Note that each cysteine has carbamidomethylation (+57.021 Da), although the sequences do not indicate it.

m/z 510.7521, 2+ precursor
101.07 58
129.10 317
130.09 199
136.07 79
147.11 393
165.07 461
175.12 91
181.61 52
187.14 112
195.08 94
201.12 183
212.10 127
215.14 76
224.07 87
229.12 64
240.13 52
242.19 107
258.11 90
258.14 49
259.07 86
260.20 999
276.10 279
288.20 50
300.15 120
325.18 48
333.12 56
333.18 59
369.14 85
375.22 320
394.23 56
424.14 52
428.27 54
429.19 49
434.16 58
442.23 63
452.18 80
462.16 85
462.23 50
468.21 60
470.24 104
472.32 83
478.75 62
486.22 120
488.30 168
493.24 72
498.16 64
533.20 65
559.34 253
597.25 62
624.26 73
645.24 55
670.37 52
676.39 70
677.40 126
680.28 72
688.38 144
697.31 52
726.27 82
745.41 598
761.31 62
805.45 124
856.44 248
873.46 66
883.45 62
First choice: M[Oxidation]QGEAIDIK
ID confidence: very strong, 99%
Not ruled out: none
Mods: oxidation on M1
Formula: C42H73N11O16S
Precursor error: -6.0 ppm
Matched intensity: 64%
Bond coverage: 8 of 8
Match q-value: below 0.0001
Order taken from the database: none
Marked peaks:
Q immonium: 101.07
y1-18: 129.10
y1-17: 130.09
y1: 147.11
int(ID-28): 201.12
b2-64: 212.10
int(ID): 229.12
y2-18: 242.19
int(GEA): 258.11
b2-17: 259.07
y2: 260.20
b2: 276.10
int(AID): 300.15
b3: 333.12
y3: 375.22
int(EAID): 429.19
b4: 462.16
precursor-64^2: 478.75
y4: 488.30
b5: 533.20
y5: 559.34
y6-18: 670.37
y6: 688.38
b7-64: 697.31
y7: 745.41
b7: 761.31
y8-17: 856.44
y8: 873.46

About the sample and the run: Protease: trypsin. The measurements used Orbitrap Fusion Lumos as the mass spectrometer and HCD for fragmentation.